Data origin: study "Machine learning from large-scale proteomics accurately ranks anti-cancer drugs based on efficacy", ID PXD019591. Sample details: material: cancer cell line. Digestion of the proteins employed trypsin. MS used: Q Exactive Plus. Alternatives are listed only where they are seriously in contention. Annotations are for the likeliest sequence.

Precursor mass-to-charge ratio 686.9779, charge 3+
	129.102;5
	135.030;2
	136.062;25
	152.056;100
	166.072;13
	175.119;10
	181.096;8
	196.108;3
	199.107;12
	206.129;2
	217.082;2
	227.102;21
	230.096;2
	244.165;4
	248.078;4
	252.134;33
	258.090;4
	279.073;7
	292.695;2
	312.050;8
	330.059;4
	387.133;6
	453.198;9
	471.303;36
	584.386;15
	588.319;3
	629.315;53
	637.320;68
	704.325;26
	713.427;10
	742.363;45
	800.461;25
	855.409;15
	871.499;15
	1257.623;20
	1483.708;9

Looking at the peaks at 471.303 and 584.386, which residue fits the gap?
The peaks are 113.083 apart, matching leucine or isoleucine (L/I) with residue mass 113.084.

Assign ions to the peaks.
{"y1": 175.119, "y4": 471.303, "y5": 584.386, "y5 2+": 292.695, "y6": 713.427, "y7": 800.461, "y8": 871.499, "y11": 1257.623, "y11 2+": 629.315, "y13": 1483.708, "y13 2+": 742.363, "y15 2+": 855.409, "b2": 279.073, "b2-H3PO4": 181.096, "b3-H3PO4": 252.134, "b7-H3PO4": 704.325, "int PE-CO": 199.107, "int SE": 217.082, "int PE": 227.102, "int PC(+57.02)-CO": 230.096, "int PC(+57.02)": 258.090, "int EPC(+57.02)": 387.133, "int PEPE": 453.198}

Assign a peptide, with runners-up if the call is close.
T(+79.97)PAPEPEPC(+57.02)EASELPAKR - 99%

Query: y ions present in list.
y1, y4, y5, y6, y7, y8, y11, y13 and y15.

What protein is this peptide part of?
Cip1-interacting zinc finger protein (CIZ1, Q9ULV3), residues 244 to 261.